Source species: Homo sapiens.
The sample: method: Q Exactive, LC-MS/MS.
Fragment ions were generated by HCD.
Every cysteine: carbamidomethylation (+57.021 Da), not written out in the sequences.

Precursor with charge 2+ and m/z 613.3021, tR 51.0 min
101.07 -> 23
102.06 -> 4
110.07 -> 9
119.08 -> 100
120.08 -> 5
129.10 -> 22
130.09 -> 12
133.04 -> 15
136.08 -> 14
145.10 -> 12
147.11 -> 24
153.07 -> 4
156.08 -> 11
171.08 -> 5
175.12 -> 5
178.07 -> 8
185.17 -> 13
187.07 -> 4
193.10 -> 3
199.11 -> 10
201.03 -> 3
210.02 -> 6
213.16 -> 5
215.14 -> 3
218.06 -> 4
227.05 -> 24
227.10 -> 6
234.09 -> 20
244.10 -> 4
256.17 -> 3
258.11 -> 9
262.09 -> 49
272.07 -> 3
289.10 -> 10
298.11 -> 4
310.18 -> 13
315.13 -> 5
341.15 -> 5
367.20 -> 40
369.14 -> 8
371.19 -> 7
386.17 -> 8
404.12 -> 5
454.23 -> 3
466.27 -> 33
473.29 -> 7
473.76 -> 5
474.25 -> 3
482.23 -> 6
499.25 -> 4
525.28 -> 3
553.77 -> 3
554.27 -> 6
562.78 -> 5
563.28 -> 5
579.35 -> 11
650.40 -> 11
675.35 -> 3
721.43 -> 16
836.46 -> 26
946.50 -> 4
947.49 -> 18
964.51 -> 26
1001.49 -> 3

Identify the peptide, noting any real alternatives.
* TCQDAAIVGYK, almost certain

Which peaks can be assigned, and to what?
101.07 imm Q | 129.10 y1-H2O | 130.09 y1-NH3 | 133.04 imm C(cam) | 136.08 imm Y | 147.11 y1 | 185.17 internal IV-CO | 187.07 internal DA | 213.16 internal IV | 234.09 a2 | 256.17 internal AAI | 258.11 internal DAA | 262.09 b2 | 289.10 internal CQ | 310.18 y2 | 315.13 internal QDA | 367.20 y3 | 371.19 internal DAAI | 386.17 internal QDAA | 404.12 internal CQD | 466.27 y4 | 473.76 y9-H2O²⁺ | 474.25 y9-NH3²⁺ | 553.77 y10-H2O²⁺ | 554.27 y10-NH3²⁺ | 562.78 y10²⁺ | 563.28 y10²⁺ isotope | 579.35 y5 | 721.43 y7 | 836.46 y8 | 946.50 y9-H2O | 947.49 y9-NH3 | 964.51 y9

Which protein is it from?
Profilin-1 (PFN1, P07737), residues 16 to 26.

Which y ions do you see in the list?
y1, y2, y3, y4, y5, y7, y8, y9 and y10.

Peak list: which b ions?
b2.